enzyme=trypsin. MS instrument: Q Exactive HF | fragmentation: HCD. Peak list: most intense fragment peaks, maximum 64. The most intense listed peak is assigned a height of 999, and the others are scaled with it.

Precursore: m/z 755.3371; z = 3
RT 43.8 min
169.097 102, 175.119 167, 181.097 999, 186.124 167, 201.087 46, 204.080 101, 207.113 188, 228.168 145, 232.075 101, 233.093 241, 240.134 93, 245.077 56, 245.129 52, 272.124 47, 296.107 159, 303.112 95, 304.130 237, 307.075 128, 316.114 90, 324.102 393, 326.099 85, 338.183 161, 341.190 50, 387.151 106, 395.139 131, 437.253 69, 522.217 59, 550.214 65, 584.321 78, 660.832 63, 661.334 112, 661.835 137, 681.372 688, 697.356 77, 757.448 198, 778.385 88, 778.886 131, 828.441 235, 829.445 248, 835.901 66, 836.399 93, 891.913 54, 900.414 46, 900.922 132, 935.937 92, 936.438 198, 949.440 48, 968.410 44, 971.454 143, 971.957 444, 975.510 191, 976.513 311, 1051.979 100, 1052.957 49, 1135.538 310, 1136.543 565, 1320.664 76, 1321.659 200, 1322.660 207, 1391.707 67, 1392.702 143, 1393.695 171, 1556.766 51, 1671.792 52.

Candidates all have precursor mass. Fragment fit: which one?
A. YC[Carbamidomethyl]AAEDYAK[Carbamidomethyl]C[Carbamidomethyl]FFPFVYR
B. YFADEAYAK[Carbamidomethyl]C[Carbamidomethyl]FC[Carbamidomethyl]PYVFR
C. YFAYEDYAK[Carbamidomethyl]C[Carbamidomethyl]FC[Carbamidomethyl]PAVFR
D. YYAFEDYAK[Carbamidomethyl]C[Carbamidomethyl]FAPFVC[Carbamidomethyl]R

Answer: A (YC[Carbamidomethyl]AAEDYAK[Carbamidomethyl]C[Carbamidomethyl]FFPFVYR). Number of matched b and y ions: 14 for A, 4 for B, 1 for C and 1 for D.

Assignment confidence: probable
Fragment matches: 681.372 -> y5 | 324.102 -> b2 | 1135.538 -> y8 | 829.445 -> y6 M+1 | 828.441 -> y6 | 975.510 -> y7 | 175.119 -> y1 | 338.183 -> y2 | 296.107 -> a2 | 395.139 -> b3 | 387.151 -> int. AAED | 303.112 -> int. C[Carbamidomethyl]AA | 316.114 -> int. AED | 584.321 -> y4 | 1320.664 -> y9 | 437.253 -> y3 | 1391.707 -> y10 | 660.832 -> y9^2 | 341.190 -> y5^2 | 272.124 -> int. AAE